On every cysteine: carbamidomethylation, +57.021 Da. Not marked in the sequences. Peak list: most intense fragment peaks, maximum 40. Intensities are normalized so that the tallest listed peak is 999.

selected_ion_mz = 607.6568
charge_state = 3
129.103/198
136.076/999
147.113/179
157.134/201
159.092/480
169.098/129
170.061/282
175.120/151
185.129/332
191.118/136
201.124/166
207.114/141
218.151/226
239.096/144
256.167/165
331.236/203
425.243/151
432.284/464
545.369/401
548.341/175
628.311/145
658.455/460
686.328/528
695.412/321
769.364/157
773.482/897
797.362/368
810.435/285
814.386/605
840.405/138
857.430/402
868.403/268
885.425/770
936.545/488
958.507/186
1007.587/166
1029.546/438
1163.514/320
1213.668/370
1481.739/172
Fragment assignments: 147.113 (y1 +K), 218.151 (y2 +A), 331.236 (y3 +L), 432.284 (y4 +T), 545.369 (y5 +L), 658.455 (y6 +L), 773.482 (y7 +D), 936.545 (y8 +Y), 1007.587 (y9 +A), 686.328 (b5), 814.386 (b6 +Q), 885.425 (b7 +A), 1163.514 (b9 +YD), 129.103 (y1-H2O), 201.124 (y2-NH3), 797.362 (b6-NH3), 868.403 (b7-NH3), 857.430 (a7), 157.134 (int LA-CO), 185.129 (int LA), 136.076 (imm(Y)), 159.092 (imm(W))
Top candidate: WDRVEQAYDLLTLAK
Confidence in the match: confident
Lower-ranked matches: none
PTMs: none | Formula: C83H129N21O25 | Mass error: +0.9 ppm | Bond coverage: 10 of 14 | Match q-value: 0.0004 | Neutral mass: 1819.949 Da | Stretches of unproven order: W1-E5

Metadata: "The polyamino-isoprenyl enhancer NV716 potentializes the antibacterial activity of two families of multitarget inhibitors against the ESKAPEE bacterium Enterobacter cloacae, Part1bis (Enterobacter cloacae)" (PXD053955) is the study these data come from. Sampled organism(s): Enterobacter cloacae. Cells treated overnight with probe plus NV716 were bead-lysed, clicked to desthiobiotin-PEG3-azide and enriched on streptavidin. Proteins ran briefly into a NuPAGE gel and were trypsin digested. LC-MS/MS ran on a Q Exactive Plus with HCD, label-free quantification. Sample details: strain: ATCC 23355; material: cell lysate; extract: streptavidin enrichment of click-labelled proteins. The proteins were cleaved with trypsin. The peptides were measured on Q Exactive Plus. Fragments with a clear isotope pattern were recalculated as singly charged ions.